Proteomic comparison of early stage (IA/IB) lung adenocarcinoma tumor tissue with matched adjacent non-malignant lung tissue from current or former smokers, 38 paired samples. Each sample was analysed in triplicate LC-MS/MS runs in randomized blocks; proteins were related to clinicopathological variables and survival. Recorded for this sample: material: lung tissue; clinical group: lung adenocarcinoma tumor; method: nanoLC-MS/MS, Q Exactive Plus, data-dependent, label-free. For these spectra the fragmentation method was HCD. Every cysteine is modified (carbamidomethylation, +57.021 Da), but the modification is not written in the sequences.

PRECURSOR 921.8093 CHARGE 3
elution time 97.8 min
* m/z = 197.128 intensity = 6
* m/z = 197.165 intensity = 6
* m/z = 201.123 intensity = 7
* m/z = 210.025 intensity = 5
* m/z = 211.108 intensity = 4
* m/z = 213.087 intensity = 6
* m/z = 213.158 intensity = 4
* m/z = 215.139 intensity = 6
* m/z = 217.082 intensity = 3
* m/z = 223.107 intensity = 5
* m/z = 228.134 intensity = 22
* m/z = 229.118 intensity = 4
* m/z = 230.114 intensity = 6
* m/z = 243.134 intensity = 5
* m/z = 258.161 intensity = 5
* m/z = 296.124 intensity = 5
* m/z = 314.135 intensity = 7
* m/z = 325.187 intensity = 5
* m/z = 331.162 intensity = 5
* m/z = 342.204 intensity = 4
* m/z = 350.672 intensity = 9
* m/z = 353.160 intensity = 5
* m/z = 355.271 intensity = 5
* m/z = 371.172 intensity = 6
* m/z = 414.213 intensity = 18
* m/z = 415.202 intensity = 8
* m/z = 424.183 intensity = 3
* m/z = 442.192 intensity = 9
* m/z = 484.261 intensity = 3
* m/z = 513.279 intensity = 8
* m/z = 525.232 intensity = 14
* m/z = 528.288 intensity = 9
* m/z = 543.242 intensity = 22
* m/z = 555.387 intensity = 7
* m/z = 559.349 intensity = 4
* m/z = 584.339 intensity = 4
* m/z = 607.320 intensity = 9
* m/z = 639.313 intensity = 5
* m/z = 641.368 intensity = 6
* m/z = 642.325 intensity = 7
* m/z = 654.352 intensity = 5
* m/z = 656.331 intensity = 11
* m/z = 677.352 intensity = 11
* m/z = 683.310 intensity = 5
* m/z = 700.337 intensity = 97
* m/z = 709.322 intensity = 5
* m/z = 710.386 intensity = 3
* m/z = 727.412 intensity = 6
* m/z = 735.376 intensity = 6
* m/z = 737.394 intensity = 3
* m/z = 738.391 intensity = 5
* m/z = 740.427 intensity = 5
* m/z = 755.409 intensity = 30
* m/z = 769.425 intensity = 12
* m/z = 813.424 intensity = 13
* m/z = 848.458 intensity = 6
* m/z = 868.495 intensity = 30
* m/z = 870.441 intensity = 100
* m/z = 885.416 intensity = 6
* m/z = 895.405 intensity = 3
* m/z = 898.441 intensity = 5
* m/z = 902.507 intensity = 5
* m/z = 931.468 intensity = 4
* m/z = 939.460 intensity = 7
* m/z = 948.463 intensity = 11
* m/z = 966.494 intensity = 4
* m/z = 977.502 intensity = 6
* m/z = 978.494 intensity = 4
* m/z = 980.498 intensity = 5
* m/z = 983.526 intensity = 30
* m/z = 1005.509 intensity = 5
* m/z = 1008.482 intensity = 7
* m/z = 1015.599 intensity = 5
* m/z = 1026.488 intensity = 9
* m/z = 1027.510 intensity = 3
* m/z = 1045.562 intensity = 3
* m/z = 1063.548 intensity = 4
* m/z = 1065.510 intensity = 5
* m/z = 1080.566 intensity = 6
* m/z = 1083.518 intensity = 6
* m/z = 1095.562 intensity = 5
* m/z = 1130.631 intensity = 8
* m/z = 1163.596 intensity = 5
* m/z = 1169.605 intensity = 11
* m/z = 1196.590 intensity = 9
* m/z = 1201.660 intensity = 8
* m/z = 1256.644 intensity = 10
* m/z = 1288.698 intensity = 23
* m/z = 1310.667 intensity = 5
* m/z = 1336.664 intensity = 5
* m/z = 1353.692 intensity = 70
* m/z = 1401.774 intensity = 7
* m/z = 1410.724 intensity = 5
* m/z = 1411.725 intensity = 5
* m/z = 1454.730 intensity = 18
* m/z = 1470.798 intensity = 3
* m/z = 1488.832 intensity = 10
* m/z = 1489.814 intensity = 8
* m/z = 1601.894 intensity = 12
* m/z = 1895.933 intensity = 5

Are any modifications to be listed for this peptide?
No modification to report.

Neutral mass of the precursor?
In daltons, 2762.406, from (m/z − 1.00728) × 3.

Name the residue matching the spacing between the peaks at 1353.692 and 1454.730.
Gap 101.038: threonine (T), residue mass 101.048.

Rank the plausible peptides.
VQWVELLPDTQTPSWLGLPNNAER
Certainty: near certain, 99%
Also possible: nothing close

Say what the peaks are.
m/z 700.337: y_6
m/z 350.672: y_6^2
m/z 813.424: y_7
m/z 870.441: y_8
m/z 983.526: y_9
m/z 1169.605: y_10
m/z 1256.644: y_11
m/z 1353.692: y_12
m/z 677.352: y_12^2
m/z 1454.730: y_13
m/z 1895.933: y_17
m/z 948.463: y_17^2
m/z 228.134: b_2
m/z 414.213: b_3
m/z 513.279: b_4
m/z 642.325: b_5
m/z 755.409: b_6
m/z 868.495: b_7
m/z 1080.566: b_9
m/z 1410.724: b_12
m/z 683.310: y_6-NH3
m/z 966.494: y_9-NH3
m/z 1336.664: y_12-NH3
m/z 939.460: y_17-H2O^2
m/z 211.108: b_2-NH3
m/z 737.394: b_6-H2O
m/z 1063.548: b_9-NH3
m/z 727.412: a_6
m/z 201.123: int(VE-CO)
m/z 213.087: int(PD)
m/z 215.139: int(EL-CO)
m/z 217.082: int(DT)
m/z 229.118: int(VE)
m/z 230.114: int(TQ)
m/z 243.134: int(EL)
m/z 296.124: int(PDT-H2O)
m/z 314.135: int(PDT)
m/z 325.187: int(LPN)
m/z 331.162: int(TQT)
m/z 342.204: int(VEL)
m/z 353.160: int(PSW-H2O)
m/z 371.172: int(PSW)
m/z 442.192: int(PDTQ)
m/z 543.242: int(PDTQT)
m/z 1411.725: b_12+i

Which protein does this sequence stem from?
Cytoplasmic dynein 1 heavy chain 1 (DYNC1H1, Q14204), residues 4306 to 4329.

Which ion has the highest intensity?
Assignment for m/z 870.441: y_8, i.e. the last 8 residues (GLPNNAER), charge 1+.

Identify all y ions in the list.
y6, y7, y8, y9, y10, y11, y12, y13 and y17.